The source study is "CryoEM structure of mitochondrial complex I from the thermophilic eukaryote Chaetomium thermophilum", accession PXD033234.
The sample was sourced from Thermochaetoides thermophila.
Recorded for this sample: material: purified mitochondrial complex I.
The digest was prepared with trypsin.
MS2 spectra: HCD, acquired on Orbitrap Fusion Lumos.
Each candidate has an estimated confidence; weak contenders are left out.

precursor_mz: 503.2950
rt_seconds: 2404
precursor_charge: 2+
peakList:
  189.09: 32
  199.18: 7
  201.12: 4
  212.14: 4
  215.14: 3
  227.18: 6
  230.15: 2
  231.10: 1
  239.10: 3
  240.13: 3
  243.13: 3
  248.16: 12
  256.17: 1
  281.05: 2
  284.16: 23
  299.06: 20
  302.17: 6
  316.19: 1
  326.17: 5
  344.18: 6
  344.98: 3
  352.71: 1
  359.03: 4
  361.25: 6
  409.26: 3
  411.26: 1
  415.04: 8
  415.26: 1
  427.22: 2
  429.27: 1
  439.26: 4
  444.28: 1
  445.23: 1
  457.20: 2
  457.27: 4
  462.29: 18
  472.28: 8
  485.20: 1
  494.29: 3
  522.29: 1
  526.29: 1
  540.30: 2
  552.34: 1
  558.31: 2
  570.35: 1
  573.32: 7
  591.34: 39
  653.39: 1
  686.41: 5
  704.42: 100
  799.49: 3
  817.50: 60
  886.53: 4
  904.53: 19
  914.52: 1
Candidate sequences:
#1 TSILETLTK	0.99
Monoisotopic mass: 1004.5754 Da
Precursor error: +0.1 ppm
Bonds covered: 7 of 8
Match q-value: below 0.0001
From protein: Thioredoxin domain-containing protein (CTHT_0038460, G0S8L0)
Position in protein: 656-664
Organism: Chaetomium thermophilum
Measured neutral mass: 1004.575 Da
Order taken from the database: T8-K9
Annotated peaks: 189.09 = b2; 199.18 = IL-CO internal; 201.12 = SI internal; 215.14 = TL internal; 227.18 = IL internal; 230.15 = y2-H2O; 231.10 = ET internal; 243.13 = LE internal; 248.16 = y2; 284.16 = b3-H2O; 302.17 = b3; 316.19 = TLT internal; 326.17 = LET-H2O internal; 344.18 = LET internal; 352.71 = y6²⁺; 361.25 = y3; 409.26 = y7²⁺; 415.26 = b4; 444.28 = y4-H2O; 445.23 = ETLT internal; 457.27 = ILET internal; 462.29 = y4; 494.29 = p-H2O²⁺; 526.29 = b5-H2O; 573.32 = y5-H2O; 591.34 = y5; 686.41 = y6-H2O; 704.42 = y6; 799.49 = y7-H2O; 817.50 = y7; 886.53 = y8-H2O; 904.53 = y8